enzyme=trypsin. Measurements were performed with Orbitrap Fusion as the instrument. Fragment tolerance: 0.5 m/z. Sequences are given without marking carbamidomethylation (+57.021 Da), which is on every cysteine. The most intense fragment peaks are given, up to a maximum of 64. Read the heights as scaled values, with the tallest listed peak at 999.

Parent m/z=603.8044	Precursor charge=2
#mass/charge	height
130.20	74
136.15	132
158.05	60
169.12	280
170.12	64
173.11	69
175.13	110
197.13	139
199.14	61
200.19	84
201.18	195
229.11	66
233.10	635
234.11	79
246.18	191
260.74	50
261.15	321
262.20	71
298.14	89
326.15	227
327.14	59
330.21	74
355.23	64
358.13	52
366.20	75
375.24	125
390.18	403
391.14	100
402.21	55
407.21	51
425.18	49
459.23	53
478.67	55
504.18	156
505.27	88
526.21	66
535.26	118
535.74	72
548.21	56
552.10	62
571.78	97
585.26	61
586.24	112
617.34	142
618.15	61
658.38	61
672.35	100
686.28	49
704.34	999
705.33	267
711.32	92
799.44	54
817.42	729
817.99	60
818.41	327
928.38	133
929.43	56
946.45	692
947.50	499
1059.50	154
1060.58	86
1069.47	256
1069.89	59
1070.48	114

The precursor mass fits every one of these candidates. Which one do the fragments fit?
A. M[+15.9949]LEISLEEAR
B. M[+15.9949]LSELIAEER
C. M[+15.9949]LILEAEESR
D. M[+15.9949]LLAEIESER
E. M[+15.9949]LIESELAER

Answer: A

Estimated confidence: 99%
Peak annotations: 175.13 y1, 246.18 y2, 375.24 y3, 504.18 y4, 617.34 y5, 704.34 y6, 817.42 y7, 946.45 y8, 1059.50 y9, 261.15 b2, 390.18 b3, 158.05 y1-NH3, 229.11 y2-NH3, 358.13 y3-NH3, 799.44 y7-H2O, 233.10 a2, 391.14 b3 iso1, 618.15 y5 iso1, 705.33 y6 iso1, 947.50 y8 iso1, 1060.58 y9 iso1